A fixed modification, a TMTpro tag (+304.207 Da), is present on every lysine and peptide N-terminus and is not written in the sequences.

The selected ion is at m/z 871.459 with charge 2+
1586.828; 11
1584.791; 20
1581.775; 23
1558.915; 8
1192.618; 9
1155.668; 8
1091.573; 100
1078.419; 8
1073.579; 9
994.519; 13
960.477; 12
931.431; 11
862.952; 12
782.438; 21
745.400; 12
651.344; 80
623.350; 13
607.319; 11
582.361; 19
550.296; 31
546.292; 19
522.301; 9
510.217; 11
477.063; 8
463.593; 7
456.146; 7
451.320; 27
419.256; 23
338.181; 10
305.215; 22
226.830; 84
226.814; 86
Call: NMTPPDAEMK, 0.99
Chemical formula: C62[13C]14H126N14[15N]4O23S2; Calculated monoisotopic mass: 1740.9036 Da; Matched intensity: 57%; Cleavages seen: 7 of 9; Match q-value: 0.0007; Protein match: Signal recognition particle protein (srp54, Q6ML93)
Fragment ions: 305.215 [cleaved tag] | 419.256 [b1] | 451.320 [y1] | 510.217 [int PPDAE] | 522.301 [a2] | 546.292 [y7++] | 550.296 [b2] | 582.361 [y2] | 623.350 [a3] | 651.344 [b3] | 782.438 [y4] | 862.952 [parent-NH3++] | 960.477 [b6] | 994.519 [y6] | 1091.573 [y7] | 1192.618 [y8]

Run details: Species of origin: Bdellovibrio bacteriovorus HD100. Conditions of this sample: strain: HD100 and K-12 MG1655; material: cell pellet; genotype: wild type; medium: Ca/HEPES buffer. Proteins were subjected to digestion with trypsin. These spectra were measured on Orbitrap Fusion Lumos.